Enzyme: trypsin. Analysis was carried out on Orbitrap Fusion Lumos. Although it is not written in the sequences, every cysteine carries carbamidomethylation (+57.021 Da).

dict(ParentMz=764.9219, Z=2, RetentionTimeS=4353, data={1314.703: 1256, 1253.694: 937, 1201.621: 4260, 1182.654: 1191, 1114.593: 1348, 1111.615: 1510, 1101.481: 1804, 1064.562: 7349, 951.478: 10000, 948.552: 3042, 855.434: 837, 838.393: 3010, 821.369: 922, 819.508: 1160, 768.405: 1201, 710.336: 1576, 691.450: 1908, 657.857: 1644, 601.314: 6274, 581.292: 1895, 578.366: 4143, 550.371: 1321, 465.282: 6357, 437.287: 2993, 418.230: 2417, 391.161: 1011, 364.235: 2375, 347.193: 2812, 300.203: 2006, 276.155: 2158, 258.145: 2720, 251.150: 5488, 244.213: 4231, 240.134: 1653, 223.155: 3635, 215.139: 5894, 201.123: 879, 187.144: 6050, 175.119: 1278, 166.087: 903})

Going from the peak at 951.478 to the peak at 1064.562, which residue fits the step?
With a residue mass of 113.084, leucine or isoleucine (L/I) matches the gap of 113.084.

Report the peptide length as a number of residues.
13 residues in total.

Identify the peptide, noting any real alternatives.
TLLHIIQEYAAEK 99%

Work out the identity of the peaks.
187.144 (a_2), 215.139 (b_2), 223.155 (internal-LH-CO), 251.150 (internal-LH), 258.145 (y_2-H2O), 276.155 (y_2), 347.193 (y_3), 364.235 (internal-LLH), 418.230 (y_4), 437.287 (a_4), 465.282 (b_4), 550.371 (a_5), 578.366 (b_5), 581.292 (y_5), 601.314 (y_10 2+), 657.857 (y_11 2+), 691.450 (b_6), 710.336 (y_6), 819.508 (b_7), 821.369 (y_7-NH3), 838.393 (y_7), 948.552 (b_8), 951.478 (y_8), 1064.562 (y_9), 1111.615 (b_9), 1182.654 (b_10), 1201.621 (y_10), 1253.694 (b_11), 1314.703 (y_11)

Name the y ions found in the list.
y2, y3, y4, y5, y6, y7, y8, y9, y10 and y11.

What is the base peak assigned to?
mz=951.478; ion=y_8; description=the last 8 residues (IQEYAAEK), charge 1+

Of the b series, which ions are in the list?
b2, b4, b5, b6, b7, b8, b9, b10 and b11.

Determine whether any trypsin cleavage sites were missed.
No missed sites.